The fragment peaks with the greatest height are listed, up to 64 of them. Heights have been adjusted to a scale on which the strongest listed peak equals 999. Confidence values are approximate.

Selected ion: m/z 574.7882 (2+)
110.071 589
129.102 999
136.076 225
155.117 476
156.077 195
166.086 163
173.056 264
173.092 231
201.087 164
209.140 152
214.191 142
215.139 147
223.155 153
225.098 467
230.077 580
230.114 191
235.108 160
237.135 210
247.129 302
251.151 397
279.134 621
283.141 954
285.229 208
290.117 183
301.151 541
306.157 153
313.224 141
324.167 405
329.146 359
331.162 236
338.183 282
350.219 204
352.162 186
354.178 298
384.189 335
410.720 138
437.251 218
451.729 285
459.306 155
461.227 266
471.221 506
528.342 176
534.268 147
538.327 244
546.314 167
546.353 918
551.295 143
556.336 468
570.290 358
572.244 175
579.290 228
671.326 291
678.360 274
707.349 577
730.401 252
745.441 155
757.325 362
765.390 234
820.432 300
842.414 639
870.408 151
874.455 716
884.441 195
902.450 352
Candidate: GDGVIHVSHID
Assignment confidence: high, 99%
Next best: nothing close
Modifications: none
Matched intensity: 45%
Bond coverage: 8 of 10
Protein match: Acetyl-CoA hydrolase (acer-1, Q18599)
Annotated peaks:
  874.455 a9
  110.071 immonium H
  230.077 b3
  707.349 y6
  301.151 a4
  471.221 y4
  324.167 int. HVS
  329.146 b4
  570.290 y5
  902.450 b9
  384.189 y3
  247.129 y2
  820.432 y7
  354.178 y6²⁺
  451.729 b9²⁺
  338.183 int. SHI
  678.360 b7
  461.227 int. HVSH
  173.056 b2
  765.390 b8
  579.290 b6
  437.251 int. IHVS
  350.219 int. VIH
  884.441 b9-H2O
  306.157 int. HVS-H2O
  551.295 a6
  410.720 y7²⁺

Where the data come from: Species sampled: Caenorhabditis elegans. Sample details: strain: syp-4::ha(ie29); gfp::cosa-1(meIs8); genotype: HA-tagged SYP-4, GFP-tagged COSA-1; material: meiotic nuclei from germline; time: young adult (48 hours after L1); medium: peptone-enriched nematode growth medium with E. coli OP50; treatment: bait: anti-HA antibody (SYP-4::HA); extract: anti-HA immunoprecipitation, in-gel digestion. The enzyme used for digestion was chymotrypsin.